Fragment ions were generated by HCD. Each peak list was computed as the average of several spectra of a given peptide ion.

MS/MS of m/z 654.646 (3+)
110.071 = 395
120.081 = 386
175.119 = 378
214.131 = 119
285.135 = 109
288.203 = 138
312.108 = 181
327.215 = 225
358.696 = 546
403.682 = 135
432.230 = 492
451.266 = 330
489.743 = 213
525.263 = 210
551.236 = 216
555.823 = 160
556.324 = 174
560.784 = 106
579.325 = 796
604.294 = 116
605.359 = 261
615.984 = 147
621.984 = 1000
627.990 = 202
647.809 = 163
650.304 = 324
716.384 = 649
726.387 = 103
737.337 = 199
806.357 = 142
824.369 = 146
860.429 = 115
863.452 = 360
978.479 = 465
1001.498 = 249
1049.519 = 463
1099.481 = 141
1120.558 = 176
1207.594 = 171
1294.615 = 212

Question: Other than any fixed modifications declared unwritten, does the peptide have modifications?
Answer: Yes. Modification list: an iTRAQ 4-plex tag on the N-terminus and phosphorylation on S1.

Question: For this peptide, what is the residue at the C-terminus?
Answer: R, that is, arginine.

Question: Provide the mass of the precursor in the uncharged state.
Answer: It is 1960.916 Da, since (m/z − 1.00728) × 3 gives that value.

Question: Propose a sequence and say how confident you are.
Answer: (itraq4)-S(ph)LGSVSSAADFHQYLR - almost certain

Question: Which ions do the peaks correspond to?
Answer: 110.071 [H immonium], 120.081 [F immonium], 175.119 [y1], 285.135 [FH internal], 288.203 [y2], 312.108 [b1], 327.215 [b2-H3PO4], 358.696 [y5++], 432.230 [y6++], 451.266 [y3], 489.743 [y7++], 525.263 [y8++], 551.236 [b4-H2O], 560.784 [y9++], 579.325 [y4], 604.294 [y10++], 621.984 [prec-H3PO4+++], 647.809 [y11++], 650.304 [b5-H2O], 716.384 [y5], 737.337 [b6-H2O], 824.369 [b7-H2O], 863.452 [y6], 978.479 [y7], 1001.498 [b10-H3PO4], 1049.519 [y8], 1099.481 [b10], 1120.558 [y9], 1207.594 [y10], 1294.615 [y11]

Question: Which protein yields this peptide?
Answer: cGMP-inhibited 3',5'-cyclic phosphodiesterase 3B (Pde3b, Q61409), residues 533 to 548.

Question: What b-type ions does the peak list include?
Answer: b1 and b10.